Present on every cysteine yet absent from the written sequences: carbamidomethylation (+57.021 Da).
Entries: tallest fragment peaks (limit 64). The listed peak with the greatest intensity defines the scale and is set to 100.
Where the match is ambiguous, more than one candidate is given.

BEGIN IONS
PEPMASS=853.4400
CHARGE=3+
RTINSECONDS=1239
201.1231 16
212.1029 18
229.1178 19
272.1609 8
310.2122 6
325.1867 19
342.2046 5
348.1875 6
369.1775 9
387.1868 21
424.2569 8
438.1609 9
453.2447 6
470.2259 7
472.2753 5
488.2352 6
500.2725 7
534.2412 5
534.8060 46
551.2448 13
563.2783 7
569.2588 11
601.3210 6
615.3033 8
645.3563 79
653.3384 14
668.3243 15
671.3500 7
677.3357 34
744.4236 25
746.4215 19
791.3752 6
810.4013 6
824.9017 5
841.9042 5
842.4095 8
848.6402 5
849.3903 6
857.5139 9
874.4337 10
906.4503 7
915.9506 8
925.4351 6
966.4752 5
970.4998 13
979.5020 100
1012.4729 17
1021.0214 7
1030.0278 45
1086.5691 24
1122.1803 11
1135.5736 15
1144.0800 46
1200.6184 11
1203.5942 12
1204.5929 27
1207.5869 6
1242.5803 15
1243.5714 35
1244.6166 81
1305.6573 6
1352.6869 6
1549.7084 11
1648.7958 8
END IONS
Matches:
#1 SAIDLTPIVVEDKEEKKEEEEK: 0.99
Molecular formula: C110H184N26O43 | Calculated mass: 2557.3011 Da | Intensity explained: 38% | Organism: Homo sapiens | Residues whose order the peaks leave open: S1-A2, P7-I8, E11-D12, K13-K16, K17-E18, E19-K22
Peak annotations:
534.2412 → y4
791.3752 → y6
1305.6573 → y10
653.3384 → y10 2+
1549.7084 → y12
1648.7958 → y13
824.9017 → y13 2+
874.4337 → y14 2+
979.5020 → y16 2+
1030.0278 → y17 2+
1086.5691 → y18 2+
1144.0800 → y19 2+
1200.6184 → y20 2+
272.1609 → b3
387.1868 → b4
500.2725 → b5
601.3210 → b6
970.4998 → y16-H2O 2+
1021.0214 → y17-H2O 2+
1135.5736 → y19-NH3 2+
369.1775 → b4-H2O
472.2753 → a5
310.2122 → internal PIV
342.2046 → internal IDL

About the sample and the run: The sample comes from Homo sapiens. Experimental condition: run type: fraction series; strain: Hep3B; material: cells; health: hepatocellular carcinoma; method: Q Exactive, data-dependent LC-MS/MS; fraction: fraction 22. Fragmentation type: HCD.